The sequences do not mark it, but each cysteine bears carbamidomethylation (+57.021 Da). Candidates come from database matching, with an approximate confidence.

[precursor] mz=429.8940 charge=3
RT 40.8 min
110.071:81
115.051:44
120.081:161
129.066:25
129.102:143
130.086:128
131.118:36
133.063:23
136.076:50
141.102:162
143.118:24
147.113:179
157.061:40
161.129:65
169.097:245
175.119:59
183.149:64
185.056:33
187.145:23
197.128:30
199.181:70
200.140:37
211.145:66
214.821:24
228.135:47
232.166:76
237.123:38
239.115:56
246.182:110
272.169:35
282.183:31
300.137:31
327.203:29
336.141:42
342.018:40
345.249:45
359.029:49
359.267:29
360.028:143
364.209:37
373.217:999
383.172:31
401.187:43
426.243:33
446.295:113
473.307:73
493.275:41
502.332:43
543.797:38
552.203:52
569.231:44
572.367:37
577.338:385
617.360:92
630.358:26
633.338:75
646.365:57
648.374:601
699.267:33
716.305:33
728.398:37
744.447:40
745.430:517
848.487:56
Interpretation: SNTHEFVNLVK
Confidence: 99%
Could also be: none
Mods: none
Elemental formula: C57H90N16O18
Intensity explained: 21%
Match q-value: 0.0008
From protein: Vacuolar protein sorting-associated protein 26A (VPS26A, O75436)
Precursor neutral mass: 1286.660 Da
Peak assignments: 110.071 [Imm-H], 120.081 [Imm-F], 129.102 [y1-H2O], 130.086 [y1-NH3], 147.113 [y1], 185.056 [b2-NH3], 246.182 [y2], 359.267 [y3], 473.307 [y4], 493.275 [y8^2+], 543.797 [y9^2+], 552.203 [b5-NH3], 569.231 [b5], 572.367 [y5], 699.267 [b6-NH3], 716.305 [b6], 848.487 [y7]

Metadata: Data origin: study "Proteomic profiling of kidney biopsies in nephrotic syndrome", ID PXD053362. organism=Homo sapiens. The sample: material: laser-microdissected kidney biopsy tissue (FFPE); clinical group: idiopathic nephrotic syndrome. Proteolysis: trypsin. Instrument used: Orbitrap Exploris 480. Fragmentation used: HCD.